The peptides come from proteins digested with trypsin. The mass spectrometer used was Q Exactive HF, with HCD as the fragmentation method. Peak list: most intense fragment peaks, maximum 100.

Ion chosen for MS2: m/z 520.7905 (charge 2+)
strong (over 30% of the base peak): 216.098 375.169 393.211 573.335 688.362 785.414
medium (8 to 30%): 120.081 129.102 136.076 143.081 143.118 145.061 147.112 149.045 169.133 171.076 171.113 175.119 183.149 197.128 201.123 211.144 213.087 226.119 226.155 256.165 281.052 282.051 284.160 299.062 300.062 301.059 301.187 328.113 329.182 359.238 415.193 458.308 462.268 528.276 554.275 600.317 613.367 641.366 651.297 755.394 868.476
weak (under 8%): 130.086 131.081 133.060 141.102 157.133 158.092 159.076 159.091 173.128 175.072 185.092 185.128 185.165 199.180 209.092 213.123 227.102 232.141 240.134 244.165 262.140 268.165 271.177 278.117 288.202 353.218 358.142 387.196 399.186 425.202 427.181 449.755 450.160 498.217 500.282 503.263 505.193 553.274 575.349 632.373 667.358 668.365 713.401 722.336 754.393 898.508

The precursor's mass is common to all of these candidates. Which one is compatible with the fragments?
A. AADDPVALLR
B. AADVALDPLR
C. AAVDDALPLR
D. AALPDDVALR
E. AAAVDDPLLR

It is D, AALPDDVALR.

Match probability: 0.99
Identified fragments: 175.119 -> y1+, 288.202 -> y2+, 359.238 -> y3+, 458.308 -> y4+, 573.335 -> y5+, 688.362 -> y6+, 785.414 -> y7+, 393.211 -> y7++, 449.755 -> y8++, 143.081 -> b2+, 256.165 -> b3+, 353.218 -> b4+, 158.092 -> y1-NH3+, 271.177 -> y2-NH3+, 328.113 -> internal-PDD, 427.181 -> internal-PDDV, 498.217 -> internal-PDDVA